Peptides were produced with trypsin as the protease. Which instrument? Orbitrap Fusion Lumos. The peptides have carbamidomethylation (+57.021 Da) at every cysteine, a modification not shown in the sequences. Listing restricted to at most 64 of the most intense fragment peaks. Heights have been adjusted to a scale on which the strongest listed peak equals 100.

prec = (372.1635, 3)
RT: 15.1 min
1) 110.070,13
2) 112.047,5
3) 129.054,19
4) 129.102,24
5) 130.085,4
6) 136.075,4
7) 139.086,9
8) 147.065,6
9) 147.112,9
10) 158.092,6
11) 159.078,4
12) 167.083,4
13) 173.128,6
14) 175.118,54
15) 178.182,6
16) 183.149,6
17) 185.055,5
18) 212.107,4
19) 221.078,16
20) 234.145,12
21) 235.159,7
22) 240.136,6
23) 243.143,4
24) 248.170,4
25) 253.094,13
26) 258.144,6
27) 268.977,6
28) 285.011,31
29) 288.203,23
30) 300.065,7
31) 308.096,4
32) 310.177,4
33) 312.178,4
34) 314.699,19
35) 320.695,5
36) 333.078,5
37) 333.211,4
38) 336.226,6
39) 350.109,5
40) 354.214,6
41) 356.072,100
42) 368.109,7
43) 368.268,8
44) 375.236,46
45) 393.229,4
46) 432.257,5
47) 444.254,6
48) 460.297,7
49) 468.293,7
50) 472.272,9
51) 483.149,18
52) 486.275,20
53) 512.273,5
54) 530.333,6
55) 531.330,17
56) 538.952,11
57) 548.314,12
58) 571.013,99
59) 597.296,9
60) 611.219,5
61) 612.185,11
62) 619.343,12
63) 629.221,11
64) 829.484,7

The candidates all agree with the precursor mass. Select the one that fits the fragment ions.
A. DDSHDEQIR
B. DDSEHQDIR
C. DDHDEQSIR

The answer is DDHDEQSIR, option C.

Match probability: 98%
Assignments:
y1 175.118
y3 375.236
y2 288.203
y4-NH3 486.275
b4 483.149
imm(H) 110.070
b5 612.185
y1-NH3 158.092
b3-H2O 350.109
y4-H2O²⁺ 243.143